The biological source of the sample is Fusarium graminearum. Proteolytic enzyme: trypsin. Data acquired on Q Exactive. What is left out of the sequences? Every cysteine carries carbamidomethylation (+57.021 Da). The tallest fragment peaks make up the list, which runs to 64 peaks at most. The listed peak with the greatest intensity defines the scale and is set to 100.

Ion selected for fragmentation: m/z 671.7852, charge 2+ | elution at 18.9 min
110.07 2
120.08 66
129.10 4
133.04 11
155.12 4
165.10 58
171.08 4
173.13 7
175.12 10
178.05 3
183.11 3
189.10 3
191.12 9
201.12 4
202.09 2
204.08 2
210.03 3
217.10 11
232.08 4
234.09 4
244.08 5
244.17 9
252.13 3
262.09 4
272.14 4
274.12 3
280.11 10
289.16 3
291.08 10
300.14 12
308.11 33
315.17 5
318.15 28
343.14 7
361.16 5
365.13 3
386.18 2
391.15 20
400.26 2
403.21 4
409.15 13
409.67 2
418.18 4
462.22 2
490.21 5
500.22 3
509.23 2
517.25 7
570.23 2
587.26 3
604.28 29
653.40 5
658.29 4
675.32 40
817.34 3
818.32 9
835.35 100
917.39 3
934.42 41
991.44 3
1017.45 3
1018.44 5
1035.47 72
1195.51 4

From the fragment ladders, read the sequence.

The precursor at m/z 671.7852, charge 2+, has a neutral mass of 1341.556 Da.

In the y series, reading runs from the C-terminus and begins at water plus a proton (19.018):
y1 175.12: +156.10 = R
y2 289.16: +114.04 = N
y3 403.21: +114.05 = N
y4 517.25: +114.04 = N
y5 604.28: +87.03 = S
y6 675.32: +71.04 = A
y7 835.35: +160.03 = C(+57.02)
y8 934.42: +99.07 = V
y9 1035.47: +101.05 = T
y10 1195.51: +160.04 = C(+57.02)
Step from the last y ion to MH+: 147.05 = F

The b series goes from the N-terminus, and its starting value is a proton (1.007):
b2 308.11: +307.10 = tentatively C(+57.02) + F, order unknown
b3 409.15: +101.04 = T

Spectrum assigned to FCTVCASNNNR (calc. 1341.555 Da).

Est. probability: 99%
Fragment assignments: imm. F = 120.08; imm. C(cam) = 133.04; int. TV-CO = 173.13; y1 = 175.12; int. TV-H2O = 183.11; int. TV = 201.12; int. CA-CO = 204.08; int. CA = 232.08; int. CT-CO = 234.09; int. CT-H2O = 244.08; int. CT = 262.09; y2-NH3 = 272.14; a2 = 280.11; y2 = 289.16; b2 = 308.11; int. CTV-H2O = 343.14; int. CTV = 361.16; y3-NH3 = 386.18; b3-H2O = 391.15; y3 = 403.21; b3 = 409.15; y7-NH3++ = 409.67; y7++ = 418.18; b4-H2O = 490.21; y4-NH3 = 500.22; y9-H2O++ = 509.23; y4 = 517.25; y5-NH3 = 587.26; y5 = 604.28; y6-NH3 = 658.29; y6 = 675.32; y7-H2O = 817.34; y7-NH3 = 818.32; y7 = 835.35; y8-NH3 = 917.39; y8 = 934.42; y9-H2O = 1017.45; y9-NH3 = 1018.44; y9 = 1035.47; y10 = 1195.51